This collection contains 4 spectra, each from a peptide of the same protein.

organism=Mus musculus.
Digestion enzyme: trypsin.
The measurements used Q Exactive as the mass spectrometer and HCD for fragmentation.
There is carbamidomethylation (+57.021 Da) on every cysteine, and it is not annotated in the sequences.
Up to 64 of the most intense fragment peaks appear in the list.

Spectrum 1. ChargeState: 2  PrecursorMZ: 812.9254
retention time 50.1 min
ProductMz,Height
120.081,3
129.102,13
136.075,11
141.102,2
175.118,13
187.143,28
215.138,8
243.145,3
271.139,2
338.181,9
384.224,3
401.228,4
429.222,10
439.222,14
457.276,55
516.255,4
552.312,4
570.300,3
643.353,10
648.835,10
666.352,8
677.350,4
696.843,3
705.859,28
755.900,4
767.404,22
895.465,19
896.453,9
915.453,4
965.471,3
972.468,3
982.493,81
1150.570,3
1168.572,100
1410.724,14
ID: TLK[GG]WSQTNLTYR
Probability correct: 99%
Fragment ions:
136.075: immonium Y
175.118: y1
187.143: a2
215.138: b2
338.181: y2
401.228: internal-K[GG]W-CO
429.222: internal-K[GG]W
457.276: b3
516.255: internal-K[GG]WS
552.312: y4
643.353: b4
666.352: y5
705.859: y10²⁺
767.404: y6
895.465: y7
965.471: y8-NH3
982.493: y8
1150.570: y9-H2O
1168.572: y9
1410.724: y10

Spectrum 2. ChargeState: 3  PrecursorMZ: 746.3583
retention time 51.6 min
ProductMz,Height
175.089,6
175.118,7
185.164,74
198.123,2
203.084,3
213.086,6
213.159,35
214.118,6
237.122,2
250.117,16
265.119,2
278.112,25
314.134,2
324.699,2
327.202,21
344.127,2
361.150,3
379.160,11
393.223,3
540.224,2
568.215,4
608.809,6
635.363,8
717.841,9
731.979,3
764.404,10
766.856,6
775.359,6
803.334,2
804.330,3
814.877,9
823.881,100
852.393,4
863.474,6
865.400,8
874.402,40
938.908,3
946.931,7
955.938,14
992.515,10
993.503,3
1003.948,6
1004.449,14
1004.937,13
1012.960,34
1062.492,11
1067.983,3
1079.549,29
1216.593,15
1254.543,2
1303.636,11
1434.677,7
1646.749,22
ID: IVNYTPDMSHSEVEK[GG]AFR
Probability correct: 99%
Fragment ions:
175.118: y1
185.164: a2
213.086: internal-PD
213.159: b2
214.118: internal-VN
237.122: internal-YT-CO
250.117: internal-NY-CO
265.119: internal-YT
278.112: internal-NY
314.134: internal-TPD
327.202: b3
344.127: internal-PDM
361.150: internal-NYT-H2O
379.160: internal-NYT
393.223: y3
568.215: internal-PDMSH
608.809: y9²⁺
635.363: y4
717.841: y11²⁺
764.404: y5
775.359: y12²⁺
814.877: y13-H2O²⁺
823.881: y13²⁺
863.474: y6
865.400: y14-H2O²⁺
874.402: y14²⁺
946.931: y15-H2O²⁺
955.938: y15²⁺
992.515: y7
1003.948: y16-H2O²⁺
1004.449: b9-NH3
1012.960: y16²⁺
1062.492: y17²⁺
1079.549: y8
1216.593: y9
1303.636: y10
1434.677: y11
1646.749: y13

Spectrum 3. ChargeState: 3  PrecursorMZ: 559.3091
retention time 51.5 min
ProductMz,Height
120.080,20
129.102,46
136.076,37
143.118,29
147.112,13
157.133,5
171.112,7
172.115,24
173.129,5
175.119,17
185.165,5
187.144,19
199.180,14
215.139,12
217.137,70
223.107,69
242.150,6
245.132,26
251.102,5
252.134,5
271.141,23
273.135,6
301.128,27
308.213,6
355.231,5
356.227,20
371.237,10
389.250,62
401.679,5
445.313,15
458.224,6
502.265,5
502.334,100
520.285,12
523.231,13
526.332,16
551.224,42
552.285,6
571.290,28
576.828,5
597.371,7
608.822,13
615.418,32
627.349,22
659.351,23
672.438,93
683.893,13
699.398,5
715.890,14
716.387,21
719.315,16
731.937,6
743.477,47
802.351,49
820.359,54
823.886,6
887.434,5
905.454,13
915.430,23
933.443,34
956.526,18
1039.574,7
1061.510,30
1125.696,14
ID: SYYHPATLAGILK[GG]K
Probability correct: 99%
Fragment ions:
129.102: y1-H2O
136.076: immonium Y
143.118: internal-GI-CO
147.112: y1
171.112: internal-GI
187.144: internal-TL-CO
215.139: internal-TL
223.107: a2
242.150: internal-LAG
251.102: b2
273.135: internal-YH-CO
301.128: internal-YH
308.213: y4²⁺
355.231: internal-LAGI
356.227: internal-LK[GG]
371.237: y2-H2O
389.250: y2
401.679: b7-H2O²⁺
458.224: b8-H2O²⁺
502.334: y3
523.231: a4
526.332: internal-GILK[GG]
551.224: b4
615.418: y4
672.438: y5
719.315: b6
743.477: y6
802.351: b7-H2O
820.359: b7
905.454: a8
915.430: b8-H2O
933.443: b8
1061.510: b10
1125.696: y10

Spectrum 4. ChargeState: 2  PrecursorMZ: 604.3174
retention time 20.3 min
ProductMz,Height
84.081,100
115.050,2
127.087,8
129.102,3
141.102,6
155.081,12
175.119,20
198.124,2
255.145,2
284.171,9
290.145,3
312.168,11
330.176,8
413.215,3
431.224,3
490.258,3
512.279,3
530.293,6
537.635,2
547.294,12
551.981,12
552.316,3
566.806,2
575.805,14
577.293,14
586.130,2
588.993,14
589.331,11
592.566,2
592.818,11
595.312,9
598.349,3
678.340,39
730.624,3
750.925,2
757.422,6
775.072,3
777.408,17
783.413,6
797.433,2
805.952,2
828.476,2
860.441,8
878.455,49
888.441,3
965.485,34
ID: K[GG]STVTSTVDR
Probability correct: 99%
Fragment ions:
175.119: y1
290.145: y2
312.168: b2-H2O
330.176: b2
413.215: b3-H2O
431.224: b3
490.258: y4
512.279: b4-H2O
530.293: b4
577.293: y5
595.312: p-H2O²⁺
678.340: y6
777.408: y7
860.441: y8-H2O
878.455: y8
965.485: y9

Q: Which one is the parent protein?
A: Collagenase 3 (Mmp13, P33435).

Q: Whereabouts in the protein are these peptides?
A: SYYHPATLAGILKK (46-59), KSTVTSTVDR (59-68), TLKWSQTNLTYR (111-122), IVNYTPDMSHSEVEKAFR (123-140).

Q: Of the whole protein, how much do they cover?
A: Coverage: 53 of 472 residues, 11%.